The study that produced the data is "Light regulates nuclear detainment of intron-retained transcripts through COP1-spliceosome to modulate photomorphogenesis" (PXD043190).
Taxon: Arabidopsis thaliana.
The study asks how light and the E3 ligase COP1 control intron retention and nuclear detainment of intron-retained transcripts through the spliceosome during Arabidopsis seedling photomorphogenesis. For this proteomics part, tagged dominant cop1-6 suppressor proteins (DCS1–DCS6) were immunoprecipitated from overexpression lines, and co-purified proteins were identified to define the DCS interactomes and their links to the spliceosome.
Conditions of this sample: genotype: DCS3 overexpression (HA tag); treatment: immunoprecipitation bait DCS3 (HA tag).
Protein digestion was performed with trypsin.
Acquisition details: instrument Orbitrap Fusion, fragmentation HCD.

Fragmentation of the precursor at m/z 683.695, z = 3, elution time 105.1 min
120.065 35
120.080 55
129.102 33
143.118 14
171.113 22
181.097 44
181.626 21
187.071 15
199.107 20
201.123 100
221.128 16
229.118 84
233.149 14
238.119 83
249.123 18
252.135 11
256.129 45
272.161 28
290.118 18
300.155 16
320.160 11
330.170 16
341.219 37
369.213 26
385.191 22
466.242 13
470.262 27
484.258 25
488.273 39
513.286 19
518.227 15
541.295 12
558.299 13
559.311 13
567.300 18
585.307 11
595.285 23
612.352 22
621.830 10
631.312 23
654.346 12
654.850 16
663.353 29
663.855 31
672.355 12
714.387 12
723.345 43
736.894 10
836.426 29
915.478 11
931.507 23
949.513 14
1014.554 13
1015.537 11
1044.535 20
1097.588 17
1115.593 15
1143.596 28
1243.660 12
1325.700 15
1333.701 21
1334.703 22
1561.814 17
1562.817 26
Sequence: VETGMIKPGMVVTFAPTGLT, confident
PTMs: none
Elemental formula: C92H153N21O27S2
Explained intensity: 68%
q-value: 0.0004
Specificity: one end was not made by the enzyme
Stretches of unproven order: V1-E2, G4-M5, K7-M10, P16-G18
Ion assignments:
120.065 35 y1
120.080 55 imm. F
129.102 33 n/a
143.118 14 internal GL-CO
171.113 22 internal GL
181.097 44 internal PT-H2O
181.626 21 n/a
187.071 15 n/a
199.107 20 internal PT
201.123 100 a2
221.128 16 internal TF-CO
229.118 84 b2
233.149 14 y2
238.119 83 internal PTG-H2O
249.123 18 internal TF
252.135 11 n/a
256.129 45 internal PTG
272.161 28 y3-H2O
290.118 18 internal TGM
300.155 16 n/a
320.160 11 internal TFA
330.170 16 b3
341.219 37 n/a
369.213 26 internal PTGL
385.191 22 internal PGMV
466.242 13 n/a
470.262 27 y5-H2O
484.258 25 internal PGMVV
488.273 39 y5
513.286 19 n/a
518.227 15 b5
541.295 12 y6-H2O
558.299 13 n/a
559.311 13 y6
567.300 18 n/a
585.307 11 internal PGMVVT
595.285 23 n/a
612.352 22 n/a
621.830 10 b12^2
631.312 23 b6
654.346 12 n/a
654.850 16 n/a
663.353 29 b13-H2O^2
663.855 31 b13-NH3^2
672.355 12 b13^2
714.387 12 n/a
723.345 43 n/a
736.894 10 b14-H2O^2
836.426 29 n/a
915.478 11 n/a
931.507 23 n/a
949.513 14 n/a
1014.554 13 n/a
1015.537 11 n/a
1044.535 20 b10
1097.588 17 n/a
1115.593 15 a11
1143.596 28 b11
1243.660 12 n/a
1325.700 15 b13-H2O
1333.701 21 n/a
1334.703 22 n/a
1561.814 17 b15
1562.817 26 b15 M+1